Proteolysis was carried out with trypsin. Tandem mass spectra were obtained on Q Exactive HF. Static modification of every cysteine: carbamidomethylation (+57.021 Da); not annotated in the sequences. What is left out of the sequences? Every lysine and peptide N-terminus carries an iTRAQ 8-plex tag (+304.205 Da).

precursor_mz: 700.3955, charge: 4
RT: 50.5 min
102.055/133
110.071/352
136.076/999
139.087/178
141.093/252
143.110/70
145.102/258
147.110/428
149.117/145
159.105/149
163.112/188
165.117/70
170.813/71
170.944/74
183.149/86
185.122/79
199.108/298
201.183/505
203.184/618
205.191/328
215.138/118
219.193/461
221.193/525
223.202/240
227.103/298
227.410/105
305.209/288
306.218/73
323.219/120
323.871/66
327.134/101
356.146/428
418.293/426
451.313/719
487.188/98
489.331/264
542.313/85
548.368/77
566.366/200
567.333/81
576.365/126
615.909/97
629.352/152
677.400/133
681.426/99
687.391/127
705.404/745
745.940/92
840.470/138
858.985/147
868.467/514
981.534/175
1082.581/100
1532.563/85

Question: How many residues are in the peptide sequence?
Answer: 16 amino acid residues.

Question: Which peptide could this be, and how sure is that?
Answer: LASEYLTPEEMVTFKK, high

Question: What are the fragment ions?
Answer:
451.313  y1
566.366  y4^2+
615.909  y5^2+
681.426  y6^2+
745.940  y7^2+
858.985  y9^2+
418.293  b1
489.331  b2
576.365  b3
705.404  b4
868.467  b5
981.534  b6
1082.581  b7
687.391  b4-18
548.368  a3
840.470  a5
356.146  internal PEE
102.055  imm E
136.076  imm Y
305.209  intact tag

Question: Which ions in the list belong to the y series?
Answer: y1, y4, y5, y6, y7 and y9.